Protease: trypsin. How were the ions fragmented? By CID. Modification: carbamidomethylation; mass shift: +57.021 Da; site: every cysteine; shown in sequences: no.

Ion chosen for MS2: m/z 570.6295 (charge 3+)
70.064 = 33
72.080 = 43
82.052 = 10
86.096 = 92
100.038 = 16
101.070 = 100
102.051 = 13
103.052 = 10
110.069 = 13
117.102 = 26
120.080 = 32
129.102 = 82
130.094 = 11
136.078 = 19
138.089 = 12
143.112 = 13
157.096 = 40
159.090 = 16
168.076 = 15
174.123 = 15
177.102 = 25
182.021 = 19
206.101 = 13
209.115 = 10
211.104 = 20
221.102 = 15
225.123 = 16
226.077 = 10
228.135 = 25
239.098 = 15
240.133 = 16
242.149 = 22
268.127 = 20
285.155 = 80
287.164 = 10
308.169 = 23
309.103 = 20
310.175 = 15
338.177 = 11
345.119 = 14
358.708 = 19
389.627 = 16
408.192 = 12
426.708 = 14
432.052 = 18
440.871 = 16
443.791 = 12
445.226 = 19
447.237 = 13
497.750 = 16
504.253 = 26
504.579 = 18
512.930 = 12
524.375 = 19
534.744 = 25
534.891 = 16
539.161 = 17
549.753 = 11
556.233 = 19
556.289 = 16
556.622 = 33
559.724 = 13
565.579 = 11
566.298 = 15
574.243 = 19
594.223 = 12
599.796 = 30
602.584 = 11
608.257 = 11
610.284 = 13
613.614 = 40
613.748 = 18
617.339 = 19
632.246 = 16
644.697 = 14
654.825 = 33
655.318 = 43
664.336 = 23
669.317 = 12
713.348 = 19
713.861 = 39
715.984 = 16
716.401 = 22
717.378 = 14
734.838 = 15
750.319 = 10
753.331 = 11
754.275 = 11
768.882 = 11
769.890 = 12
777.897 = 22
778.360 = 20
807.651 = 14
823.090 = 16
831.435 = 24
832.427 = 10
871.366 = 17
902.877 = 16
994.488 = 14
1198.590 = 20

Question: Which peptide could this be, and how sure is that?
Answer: (carb)-LQVQGFYDVLGHYK
Match probability: 0.85
Could also be: something else - 0.15

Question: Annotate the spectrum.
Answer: {"y2": 310.175, "y3": 447.237, "y4": 504.253, "y5": 617.339, "y6": 716.401, "y6^2": 358.708, "y7": 831.435, "y8": 994.488, "y8^2": 497.750, "y10": 1198.590, "y10^2": 599.796, "y12^2": 713.348, "b1": 157.096, "b2": 285.155, "y11-18^2": 654.825, "y11-17^2": 655.318, "y13-17^2": 768.882, "b2-17": 268.127, "a1": 129.102, "int(LGH)": 308.169, "immonium V": 72.080, "immonium L/I": 86.096, "immonium Q": 101.070, "immonium H": 110.069, "immonium F": 120.080, "immonium Y": 136.078}

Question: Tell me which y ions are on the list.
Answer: y2, y3, y4, y5, y6, y7, y8, y10 and y12.